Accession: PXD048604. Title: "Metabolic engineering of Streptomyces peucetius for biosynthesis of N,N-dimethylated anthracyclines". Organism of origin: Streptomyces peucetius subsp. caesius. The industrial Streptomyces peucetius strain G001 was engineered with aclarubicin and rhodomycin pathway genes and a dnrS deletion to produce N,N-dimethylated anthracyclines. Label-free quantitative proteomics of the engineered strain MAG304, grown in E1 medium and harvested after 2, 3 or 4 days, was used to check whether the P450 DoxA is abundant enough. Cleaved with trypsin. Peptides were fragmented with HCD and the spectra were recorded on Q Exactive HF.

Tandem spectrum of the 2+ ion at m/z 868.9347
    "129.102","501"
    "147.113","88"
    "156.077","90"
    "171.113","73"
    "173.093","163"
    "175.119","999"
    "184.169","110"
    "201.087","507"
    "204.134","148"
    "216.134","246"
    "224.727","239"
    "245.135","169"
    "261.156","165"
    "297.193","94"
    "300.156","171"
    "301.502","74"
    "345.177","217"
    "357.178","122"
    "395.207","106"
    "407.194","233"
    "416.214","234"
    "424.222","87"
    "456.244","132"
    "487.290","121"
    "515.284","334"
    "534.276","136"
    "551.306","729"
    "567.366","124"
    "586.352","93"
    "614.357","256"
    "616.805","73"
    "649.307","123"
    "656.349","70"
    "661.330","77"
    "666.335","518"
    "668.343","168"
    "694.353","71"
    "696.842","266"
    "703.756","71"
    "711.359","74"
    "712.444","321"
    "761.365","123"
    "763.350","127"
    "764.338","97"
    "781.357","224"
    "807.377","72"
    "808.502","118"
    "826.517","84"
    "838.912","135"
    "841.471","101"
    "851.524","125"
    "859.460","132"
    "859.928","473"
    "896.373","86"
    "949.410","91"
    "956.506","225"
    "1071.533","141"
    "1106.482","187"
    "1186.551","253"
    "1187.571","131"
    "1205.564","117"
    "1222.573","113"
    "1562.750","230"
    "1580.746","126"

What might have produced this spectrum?
SKEAVVNLDDDYGRR
Chance of being right: 0.99

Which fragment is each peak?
{"175.119": "y1", "551.306": "y4", "666.335": "y5", "781.357": "y6", "896.373": "y7", "1222.573": "y10", "661.330": "y11^2", "696.842": "y12^2", "761.365": "y13^2", "216.134": "b2", "345.177": "b3", "416.214": "b4", "515.284": "b5", "614.357": "b6", "841.471": "b8", "956.506": "b9", "1071.533": "b10", "1186.551": "b11", "1562.750": "b14", "534.276": "y4-NH3", "649.307": "y5-NH3", "763.350": "y6-H2O", "764.338": "y6-NH3", "1106.482": "y9-NH3", "1205.564": "y10-NH3", "711.359": "b7-NH3", "487.290": "a5", "859.928": "precursor-H2O^2", "171.113": "int. AV", "173.093": "int. EA-CO", "201.087": "int. EA", "300.156": "int. EAV"}